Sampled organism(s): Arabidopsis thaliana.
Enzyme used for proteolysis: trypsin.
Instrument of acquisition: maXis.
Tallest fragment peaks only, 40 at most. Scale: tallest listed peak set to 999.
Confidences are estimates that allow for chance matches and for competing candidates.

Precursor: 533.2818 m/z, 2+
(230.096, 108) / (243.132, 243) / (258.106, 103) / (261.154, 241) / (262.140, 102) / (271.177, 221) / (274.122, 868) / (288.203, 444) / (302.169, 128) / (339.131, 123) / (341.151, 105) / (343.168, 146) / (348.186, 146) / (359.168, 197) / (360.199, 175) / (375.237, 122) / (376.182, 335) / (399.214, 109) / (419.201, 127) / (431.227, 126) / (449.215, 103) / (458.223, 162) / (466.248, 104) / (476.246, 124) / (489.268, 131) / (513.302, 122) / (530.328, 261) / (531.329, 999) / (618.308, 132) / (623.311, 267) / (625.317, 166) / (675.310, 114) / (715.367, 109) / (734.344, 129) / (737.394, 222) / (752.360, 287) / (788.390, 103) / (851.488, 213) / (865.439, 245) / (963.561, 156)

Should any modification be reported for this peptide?
Nope.

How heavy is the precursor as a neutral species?
1064.549 Da, i.e. (m/z − 1.00728) × 2.

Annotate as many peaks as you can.
261.15 y2+ +NK; 348.19 y3+ +S; 476.25 y4+ +Q; 623.31 y5+ +F; 752.36 y6+ +E; 865.44 y7+ +I; 734.34 y6-H2O+; 788.39 b7-NH3+

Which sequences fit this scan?
SLIEFQSNK
Reliability: 99%